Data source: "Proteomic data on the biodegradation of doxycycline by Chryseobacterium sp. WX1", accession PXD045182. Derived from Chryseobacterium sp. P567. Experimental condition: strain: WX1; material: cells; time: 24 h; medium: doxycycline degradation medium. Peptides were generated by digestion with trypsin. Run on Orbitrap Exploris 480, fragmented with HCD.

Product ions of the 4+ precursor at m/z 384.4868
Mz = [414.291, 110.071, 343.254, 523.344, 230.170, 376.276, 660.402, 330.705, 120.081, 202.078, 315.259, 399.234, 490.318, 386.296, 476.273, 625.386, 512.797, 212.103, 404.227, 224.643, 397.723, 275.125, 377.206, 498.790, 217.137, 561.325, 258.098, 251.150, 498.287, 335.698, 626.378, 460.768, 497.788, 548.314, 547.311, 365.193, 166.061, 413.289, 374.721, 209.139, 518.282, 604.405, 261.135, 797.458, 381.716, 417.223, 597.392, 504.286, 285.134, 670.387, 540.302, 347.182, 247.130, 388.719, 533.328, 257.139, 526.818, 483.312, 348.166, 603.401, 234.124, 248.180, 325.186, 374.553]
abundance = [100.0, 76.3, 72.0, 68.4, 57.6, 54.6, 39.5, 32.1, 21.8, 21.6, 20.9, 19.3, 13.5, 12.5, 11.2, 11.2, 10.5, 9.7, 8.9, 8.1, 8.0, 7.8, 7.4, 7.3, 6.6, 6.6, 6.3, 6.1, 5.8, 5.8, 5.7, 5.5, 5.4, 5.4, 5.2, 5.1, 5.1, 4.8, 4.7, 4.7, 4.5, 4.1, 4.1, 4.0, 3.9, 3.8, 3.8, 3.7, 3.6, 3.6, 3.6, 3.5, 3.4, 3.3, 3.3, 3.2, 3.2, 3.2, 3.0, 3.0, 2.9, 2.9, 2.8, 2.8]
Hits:
  [+229.1629]-LAPNIHHFK[+229.1629]: 99%
PTMs: a TMT 6/10/11-plex tag on the N-terminus and a TMT 6/10/11-plex tag on K9
Chemical formula: C67[13C]8H117N17[15N]2O15
Matched intensity: 78%
Backbone bonds with an ion: 8 of 8
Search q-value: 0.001
Precursor neutral mass: 1533.918 Da
Stretches of unproven order: none
Fragment assignments:
mz,ion
110.071,imm(H)
120.081,imm(F)
212.103,internal PN
230.170,tag ion
247.130,internal HH-CO
251.150,internal IH
257.139,internal HF-CO
275.125,internal HH
285.134,internal HF
315.259,a1+
325.186,internal PNI
330.705,y3++
343.254,b1+
365.193,internal NIH
374.553,y7+++
376.276,y1+
386.296,a2+
399.234,y4++
414.291,b2+
497.788,b7-H2O++
498.287,b7-NH3++
498.790,b7-NH3++ isotope
504.286,y6-NH3++
512.797,y6++
523.344,y2+
561.325,y7++
597.392,a4+
625.386,b4+
660.402,y3+
797.458,y4+